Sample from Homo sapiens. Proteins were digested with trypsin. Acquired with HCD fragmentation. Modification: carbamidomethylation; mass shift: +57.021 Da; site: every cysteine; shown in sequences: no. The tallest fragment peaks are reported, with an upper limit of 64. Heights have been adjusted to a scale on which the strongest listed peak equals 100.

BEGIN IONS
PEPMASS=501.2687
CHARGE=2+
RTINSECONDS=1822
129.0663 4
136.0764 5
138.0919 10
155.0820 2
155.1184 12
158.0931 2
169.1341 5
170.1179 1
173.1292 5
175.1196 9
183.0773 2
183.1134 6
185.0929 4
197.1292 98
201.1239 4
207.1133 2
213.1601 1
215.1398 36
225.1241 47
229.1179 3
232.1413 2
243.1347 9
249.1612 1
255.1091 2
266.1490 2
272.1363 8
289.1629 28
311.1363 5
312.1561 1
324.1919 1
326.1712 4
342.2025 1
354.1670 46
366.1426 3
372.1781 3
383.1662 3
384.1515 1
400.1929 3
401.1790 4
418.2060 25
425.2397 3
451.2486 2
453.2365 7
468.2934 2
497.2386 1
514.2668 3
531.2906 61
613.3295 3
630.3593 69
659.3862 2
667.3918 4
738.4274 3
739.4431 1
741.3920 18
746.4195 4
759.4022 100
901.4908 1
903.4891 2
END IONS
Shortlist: {"[Acetyl]-SIEVIENR": 0.99}
Calculated monoisotopic mass: 1000.5189 Da | Mass error: +3.9 ppm | Bond coverage: 6 of 7 | Organism: Homo sapiens | Residues whose order the peaks leave open: S1-I2
Interpreted peaks: y1+ 175.1196; y2+ 289.1629; y3+ 418.2060; y4+ 531.2906; y4++ 266.1490; y5+ 630.3593; y6+ 759.4022; b2+ 243.1347; b3+ 372.1781; y1-NH3+ 158.0931; y2-NH3+ 272.1363; y3-H2O+ 400.1929; y3-NH3+ 401.1790; y4-NH3+ 514.2668; y5-NH3+ 613.3295; y6-H2O+ 741.3920; b2-H2O+ 225.1241; b3-H2O+ 354.1670; b4-H2O+ 453.2365; a2+ 215.1398; int EV-CO 201.1239; int VI 213.1601; int EV 229.1179; int IEV-H2O 324.1919; int IEV 342.2025